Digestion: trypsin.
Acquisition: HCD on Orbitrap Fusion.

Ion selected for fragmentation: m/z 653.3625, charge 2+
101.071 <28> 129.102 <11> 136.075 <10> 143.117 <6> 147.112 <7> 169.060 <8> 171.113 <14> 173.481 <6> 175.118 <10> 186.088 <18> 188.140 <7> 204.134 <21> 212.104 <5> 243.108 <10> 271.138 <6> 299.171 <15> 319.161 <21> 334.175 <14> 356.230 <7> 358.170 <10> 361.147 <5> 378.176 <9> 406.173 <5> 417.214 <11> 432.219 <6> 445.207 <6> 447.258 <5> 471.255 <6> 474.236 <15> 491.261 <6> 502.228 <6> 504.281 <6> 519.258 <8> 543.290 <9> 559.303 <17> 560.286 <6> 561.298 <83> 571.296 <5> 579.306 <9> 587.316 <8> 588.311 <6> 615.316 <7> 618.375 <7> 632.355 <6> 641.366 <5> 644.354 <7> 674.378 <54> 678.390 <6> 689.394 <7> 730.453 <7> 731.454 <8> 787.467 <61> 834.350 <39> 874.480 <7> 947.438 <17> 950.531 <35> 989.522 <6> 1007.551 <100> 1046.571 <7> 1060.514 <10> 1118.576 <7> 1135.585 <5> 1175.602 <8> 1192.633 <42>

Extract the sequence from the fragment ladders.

Precursor record: m/z 653.3625 | charge 2+ | neutral mass 1304.710 Da.

y series | from C-terminus | start H2O + H+ (19.018):
y1 147.112: +128.094 = K
y2 204.134: +57.022 = G
y3 319.161: +115.027 = D
y? 561.298: +242.137 = a gap (could be E + L/I, or K + N, in either order)
y? 674.378: +113.080 = L/I
y? 787.467: +113.089 = L/I
y? 950.531: +163.064 = Y
y? 1007.551: +57.020 = G
y? 1192.633: +185.082 = a gap (could be A + N, or G + Q, in either order)
Mass difference, last y ion to MH+: 113.08 = L/I

Reading the b ions from the N-terminus, with a proton (1.007) as the start:
b2 171.113: +170.106 = a gap (could be A + V, or G + L/I, in either order)
b3 299.171: +128.058 = Q
b5 519.258: +220.087 = a gap (could be G + Y, in either order)

The complement of y 1192.633 lies 57.02 from b 171.113: G

So far the sequence reads LGQGYLL<242.137>DGK, with masses in place of the unread parts. Read L as L or I.

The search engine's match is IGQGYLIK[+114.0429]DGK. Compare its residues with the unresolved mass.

242.137 Da is K[+114.0429], whose residues add up to 242.138.
Calculated mass 1304.709 Da; observed 1304.710 Da.

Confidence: very high, 99%
Annotation: immonium Q 101.071 | y1-H2O 129.102 | immonium Y 136.075 | a2 143.117 | y1 147.112 | b2 171.113 | int GQ 186.088 | y2 204.134 | int GQG 243.108 | b3 299.171 | y3 319.161 | int GYL 334.175 | int IK[+114.0429] 356.230 | int K[+114.0429]D 358.170 | int GQGY 406.173 | int GYLI 447.258 | int IK[+114.0429]D 471.255 | a5 491.261 | b5-NH3 502.228 | y8 2+ 504.281 | b5 519.258 | y4-H2O 543.290 | y9-H2O 2+ 559.303 | y4 561.298 | y10-NH3 2+ 588.311 | b6-NH3 615.316 | parent-H2O 2+ 644.354 | y5 674.378 | y6 787.467 | y7 950.531 | y8 1007.551 | y9-NH3 1118.576 | y10-NH3 1175.602 | y10 1192.633